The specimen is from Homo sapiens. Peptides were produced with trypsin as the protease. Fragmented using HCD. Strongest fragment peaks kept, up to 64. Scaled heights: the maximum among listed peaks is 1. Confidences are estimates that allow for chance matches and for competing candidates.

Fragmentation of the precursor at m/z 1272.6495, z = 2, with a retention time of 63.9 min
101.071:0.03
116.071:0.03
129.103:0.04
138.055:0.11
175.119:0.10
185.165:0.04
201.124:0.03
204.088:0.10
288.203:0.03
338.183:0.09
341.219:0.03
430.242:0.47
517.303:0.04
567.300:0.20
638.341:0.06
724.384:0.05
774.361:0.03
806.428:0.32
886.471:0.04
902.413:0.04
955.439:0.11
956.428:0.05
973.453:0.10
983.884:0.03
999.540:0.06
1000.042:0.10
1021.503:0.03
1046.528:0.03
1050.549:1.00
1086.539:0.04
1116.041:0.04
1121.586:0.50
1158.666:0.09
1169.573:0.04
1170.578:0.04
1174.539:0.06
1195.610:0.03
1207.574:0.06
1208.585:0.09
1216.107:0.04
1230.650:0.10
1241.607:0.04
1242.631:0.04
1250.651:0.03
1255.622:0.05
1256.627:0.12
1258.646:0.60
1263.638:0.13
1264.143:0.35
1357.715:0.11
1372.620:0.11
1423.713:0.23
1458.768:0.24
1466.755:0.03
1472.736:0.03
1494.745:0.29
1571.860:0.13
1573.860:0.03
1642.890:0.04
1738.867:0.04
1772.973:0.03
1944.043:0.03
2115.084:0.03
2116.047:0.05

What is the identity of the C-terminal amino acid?
R (arginine).

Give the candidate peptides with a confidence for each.
ISIENSEEALTVHAPFPAAHPASR
Match probability: 0.99

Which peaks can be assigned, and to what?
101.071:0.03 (n/a)
116.071:0.03 (n/a)
129.103:0.04 (n/a)
138.055:0.11 (n/a)
175.119:0.10 (y1)
185.165:0.04 (n/a)
201.124:0.03 (b2)
204.088:0.10 (n/a)
288.203:0.03 (n/a)
338.183:0.09 (internal TVH)
341.219:0.03 (n/a)
430.242:0.47 (y4)
517.303:0.04 (n/a)
567.300:0.20 (y5)
638.341:0.06 (y6)
724.384:0.05 (n/a)
774.361:0.03 (n/a)
806.428:0.32 (y8)
886.471:0.04 (y17^2)
902.413:0.04 (b8)
955.439:0.11 (b9-18)
956.428:0.05 (b9-17)
973.453:0.10 (b9)
983.884:0.03 (n/a)
999.540:0.06 (n/a)
1000.042:0.10 (n/a)
1021.503:0.03 (n/a)
1046.528:0.03 (n/a)
1050.549:1.00 (y10)
1086.539:0.04 (b10)
1116.041:0.04 (y21^2)
1121.586:0.50 (y11)
1158.666:0.09 (n/a)
1169.573:0.04 (b11-18)
1170.578:0.04 (b11-18+i)
1174.539:0.06 (n/a)
1195.610:0.03 (n/a)
1207.574:0.06 (n/a)
1208.585:0.09 (n/a)
1216.107:0.04 (y23^2)
1230.650:0.10 (n/a)
1241.607:0.04 (y12-17)
1242.631:0.04 (n/a)
1250.651:0.03 (n/a)
1255.622:0.05 (n/a)
1256.627:0.12 (n/a)
1258.646:0.60 (y12)
1263.638:0.13 (precursor-18^2)
1264.143:0.35 (precursor-17^2)
1357.715:0.11 (y13)
1372.620:0.11 (n/a)
1423.713:0.23 (b13)
1458.768:0.24 (y14)
1466.755:0.03 (a14)
1472.736:0.03 (n/a)
1494.745:0.29 (b14)
1571.860:0.13 (y15)
1573.860:0.03 (n/a)
1642.890:0.04 (y16)
1738.867:0.04 (b16)
1772.973:0.03 (n/a)
1944.043:0.03 (n/a)
2115.084:0.03 (b20)
2116.047:0.05 (n/a)

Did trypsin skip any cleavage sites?
None were missed.

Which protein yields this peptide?
Adhesion G-protein coupled receptor G1 (ADGRG1, Q9Y653), residues 56 to 79.